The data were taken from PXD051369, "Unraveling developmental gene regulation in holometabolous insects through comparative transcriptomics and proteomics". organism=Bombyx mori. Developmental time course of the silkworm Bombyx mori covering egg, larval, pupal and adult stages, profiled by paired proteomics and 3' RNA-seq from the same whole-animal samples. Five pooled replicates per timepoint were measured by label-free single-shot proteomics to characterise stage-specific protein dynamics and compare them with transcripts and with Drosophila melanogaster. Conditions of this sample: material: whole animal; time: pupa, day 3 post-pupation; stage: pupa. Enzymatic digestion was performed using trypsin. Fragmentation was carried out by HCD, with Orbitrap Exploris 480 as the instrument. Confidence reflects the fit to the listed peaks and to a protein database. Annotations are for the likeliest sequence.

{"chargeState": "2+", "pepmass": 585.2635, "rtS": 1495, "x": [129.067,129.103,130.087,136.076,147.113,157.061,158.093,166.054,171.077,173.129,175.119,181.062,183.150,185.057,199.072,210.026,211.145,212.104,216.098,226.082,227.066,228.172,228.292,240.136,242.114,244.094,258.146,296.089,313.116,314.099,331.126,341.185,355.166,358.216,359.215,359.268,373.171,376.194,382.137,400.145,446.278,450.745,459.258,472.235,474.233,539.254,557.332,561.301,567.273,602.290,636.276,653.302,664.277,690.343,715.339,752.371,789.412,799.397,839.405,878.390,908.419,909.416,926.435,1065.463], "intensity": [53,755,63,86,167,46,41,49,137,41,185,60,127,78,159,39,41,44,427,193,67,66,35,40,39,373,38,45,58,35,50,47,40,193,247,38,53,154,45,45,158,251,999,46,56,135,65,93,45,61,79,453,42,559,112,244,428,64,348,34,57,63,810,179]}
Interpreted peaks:
175.119 → y1
376.194 → y3
539.254 → y4
653.302 → y5
752.371 → y6
839.405 → y7
926.435 → y8
244.094 → b2
331.126 → b3
158.093 → y1-17
636.276 → y5-17
908.419 → y8-18
909.416 → y8-17
226.082 → b2-18
227.066 → b2-17
313.116 → b3-18
314.099 → b3-17
400.145 → b4-18
216.098 → a2
136.076 → imm(Y)
Possible sequences:
1. NESSVNYSNR [very strong]
PTMs: none
Precursor error: +1.3 ppm
Intensity explained: 39%
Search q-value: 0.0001
Taxon: Bombyx mori
Neutral mass: 1168.512 Da